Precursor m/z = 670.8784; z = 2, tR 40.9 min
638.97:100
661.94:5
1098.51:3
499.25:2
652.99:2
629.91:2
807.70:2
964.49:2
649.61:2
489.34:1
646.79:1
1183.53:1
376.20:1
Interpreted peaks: 376.20 = y1 | 489.34 = y2 | 661.94 = precursor-H2O++
First choice: [TMT6plex]-M[Oxidation]TGTSELK[TMT6plex]
Reliability: probable, 90%
Chemical formula: C51[13C]8H103N11[15N]2O19S
Matched intensity: 6%
Cleavages seen: 2 of 7
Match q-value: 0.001
Organism: Mus musculus
Order not fixed by the main ion series: M1-E6

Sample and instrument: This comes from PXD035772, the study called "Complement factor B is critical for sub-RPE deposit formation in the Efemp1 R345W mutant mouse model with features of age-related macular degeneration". The sample was sourced from Mus musculus. The proteins had been digested by trypsin. Fragmentation: CID; instrument: Orbitrap Fusion Lumos. MS2 resolution: low (0.5 m/z tolerance).